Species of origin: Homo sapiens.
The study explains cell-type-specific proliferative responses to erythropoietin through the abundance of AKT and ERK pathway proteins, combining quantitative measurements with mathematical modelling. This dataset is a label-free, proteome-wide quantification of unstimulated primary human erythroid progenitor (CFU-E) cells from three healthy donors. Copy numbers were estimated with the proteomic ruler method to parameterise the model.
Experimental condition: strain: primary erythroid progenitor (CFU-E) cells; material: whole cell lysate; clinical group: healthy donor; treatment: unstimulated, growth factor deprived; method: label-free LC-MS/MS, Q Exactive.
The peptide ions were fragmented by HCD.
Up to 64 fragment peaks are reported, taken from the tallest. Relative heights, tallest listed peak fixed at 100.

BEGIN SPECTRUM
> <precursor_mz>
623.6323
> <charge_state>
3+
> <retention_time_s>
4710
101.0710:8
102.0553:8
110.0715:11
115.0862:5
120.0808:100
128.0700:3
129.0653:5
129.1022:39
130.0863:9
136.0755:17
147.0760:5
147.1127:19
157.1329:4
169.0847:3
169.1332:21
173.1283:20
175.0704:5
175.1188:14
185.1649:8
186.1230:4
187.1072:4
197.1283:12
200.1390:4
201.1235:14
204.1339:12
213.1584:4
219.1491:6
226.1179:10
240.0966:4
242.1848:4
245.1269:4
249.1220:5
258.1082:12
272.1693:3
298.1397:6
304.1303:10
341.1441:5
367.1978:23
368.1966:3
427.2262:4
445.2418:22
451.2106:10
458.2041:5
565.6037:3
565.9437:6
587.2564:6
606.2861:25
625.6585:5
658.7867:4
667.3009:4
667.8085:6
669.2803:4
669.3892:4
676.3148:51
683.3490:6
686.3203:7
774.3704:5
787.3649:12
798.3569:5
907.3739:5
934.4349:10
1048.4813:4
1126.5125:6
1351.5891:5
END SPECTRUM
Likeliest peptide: SSFPVPQDNVDTHPGSGK - high
Mods: none
Elemental formula: C80H121N23O29
Calculated mass: 1867.8701 Da
Intensity explained: 57%
Bond coverage: 8 of 17
Source protein: Autophagy-related protein 16-1 (ATG16L1, Q676U5)
Stretches of unproven order: P4-V5, P6-Q7, D8-D11, T12-H13, P14-S16
Annotation:
101.0710 imm(Q)
110.0715 imm(H)
120.0808 imm(F)
129.1022 y1-H2O
130.0863 y1-NH3
147.0760 a2
147.1127 y1
169.1332 internal-PV-CO
175.0704 b2
186.1230 y2-H2O
187.1072 y2-NH3
197.1283 internal-PV
204.1339 y2
226.1179 internal-PQ
245.1269 internal-FP
304.1303 b3-H2O
341.1441 internal-PQD
427.2262 y5-H2O
445.2418 y5
667.3009 y13-H2O^2+
667.8085 y13-NH3^2+
669.2803 internal-PQDNVD
676.3148 y13^2+
683.3490 y7
774.3704 y15^2+
1126.5125 y11